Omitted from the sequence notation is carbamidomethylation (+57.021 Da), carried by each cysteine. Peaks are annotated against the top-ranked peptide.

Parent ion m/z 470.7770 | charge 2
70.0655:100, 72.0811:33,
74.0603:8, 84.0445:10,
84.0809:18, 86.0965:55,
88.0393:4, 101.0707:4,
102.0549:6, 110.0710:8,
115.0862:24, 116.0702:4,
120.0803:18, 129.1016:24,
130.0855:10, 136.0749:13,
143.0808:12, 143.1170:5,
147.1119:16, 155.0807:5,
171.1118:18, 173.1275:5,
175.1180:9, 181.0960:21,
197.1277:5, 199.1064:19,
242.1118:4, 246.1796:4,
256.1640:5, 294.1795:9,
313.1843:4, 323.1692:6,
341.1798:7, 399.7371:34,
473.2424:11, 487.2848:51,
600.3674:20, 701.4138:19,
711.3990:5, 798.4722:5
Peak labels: {"immonium P": 70.0655, "immonium V": 72.0811, "immonium T": 74.0603, "immonium K-NH3": 84.0809, "immonium L/I": 86.0965, "a2": 115.0862, "y1-H2O": 129.1016, "y1-NH3": 130.0855, "b2": 143.0808, "y1": 147.1119, "int(PG)": 155.0807, "int(PT-CO)": 171.1118, "int(PT-H2O)": 181.0960, "int(PT)": 199.1064, "int(PGS)": 242.1118, "y2": 246.1796, "a4": 313.1843, "b4-H2O": 323.1692, "b4": 341.1798, "y8++": 399.7371, "y5": 487.2848, "y6": 600.3674, "y7": 701.4138, "y8": 798.4722}
Best match: AAPTLPGSVK
Conf.: 99%
PTMs: none; Formula: C42H73N11O13; Precursor error: +0.5 ppm; Backbone bonds with an ion: 6 of 9; From protein: Sugar transporter SWEET1 (PTTT1_LOCUS5808, A0A8J9SW83); Order taken from the database: P6-S8

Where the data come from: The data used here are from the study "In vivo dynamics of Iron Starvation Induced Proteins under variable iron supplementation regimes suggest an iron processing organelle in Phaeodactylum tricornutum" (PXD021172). The sample is from Phaeodactylum tricornutum. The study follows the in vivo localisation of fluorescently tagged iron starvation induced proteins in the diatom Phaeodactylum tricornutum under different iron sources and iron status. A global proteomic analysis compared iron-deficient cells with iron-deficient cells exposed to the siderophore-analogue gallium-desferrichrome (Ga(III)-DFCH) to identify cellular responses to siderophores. The sample: material: cells. Proteolysis: trypsin. The mass spectrometer was Q Exactive Plus.